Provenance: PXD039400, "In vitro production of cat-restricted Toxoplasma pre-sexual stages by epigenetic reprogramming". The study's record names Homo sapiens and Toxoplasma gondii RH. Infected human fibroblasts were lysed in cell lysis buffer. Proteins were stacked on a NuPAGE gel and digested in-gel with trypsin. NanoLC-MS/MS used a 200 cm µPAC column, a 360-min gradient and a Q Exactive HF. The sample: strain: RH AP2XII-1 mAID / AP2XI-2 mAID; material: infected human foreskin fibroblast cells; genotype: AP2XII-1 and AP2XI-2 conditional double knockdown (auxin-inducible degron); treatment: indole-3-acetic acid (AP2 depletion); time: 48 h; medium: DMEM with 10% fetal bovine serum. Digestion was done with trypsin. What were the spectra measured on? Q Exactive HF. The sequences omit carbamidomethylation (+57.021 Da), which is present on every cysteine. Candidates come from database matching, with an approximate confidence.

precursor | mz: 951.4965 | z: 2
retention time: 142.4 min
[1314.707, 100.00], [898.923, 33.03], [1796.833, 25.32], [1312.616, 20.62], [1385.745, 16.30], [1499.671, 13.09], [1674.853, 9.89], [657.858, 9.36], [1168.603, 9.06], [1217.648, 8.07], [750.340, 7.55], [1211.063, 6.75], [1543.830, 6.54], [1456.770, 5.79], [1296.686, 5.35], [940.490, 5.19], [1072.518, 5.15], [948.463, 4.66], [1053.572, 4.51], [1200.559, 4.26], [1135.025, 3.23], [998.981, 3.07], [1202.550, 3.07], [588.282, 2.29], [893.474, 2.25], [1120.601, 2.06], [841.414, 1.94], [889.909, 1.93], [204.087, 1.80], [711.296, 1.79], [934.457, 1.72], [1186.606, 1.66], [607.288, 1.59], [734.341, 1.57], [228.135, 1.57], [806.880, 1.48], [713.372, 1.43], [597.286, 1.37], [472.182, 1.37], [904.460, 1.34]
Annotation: 893.474 is y7+ | 1120.601 is y9+ +NL | 1217.648 is y10+ +P | 1314.707 is y11+ +P | 657.858 is y11++ | 1385.745 is y12+ +A | 1456.770 is y13+ +A | 1674.853 is y15+ +MS | 228.135 is b2+ +VQ | 588.282 is b6+ | 1296.686 is y11-H2O+
Candidate: VQMSAAPPNLYQQVIDK (0.99)
Elemental formula: C84H136N22O26S | Theoretical neutral mass: 1900.9717 Da | Precursor mass error: +3.6 ppm | Explained intensity: 48% | Cleavages seen: 7 of 16 | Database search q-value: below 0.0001 | Taxon: Toxoplasma gondii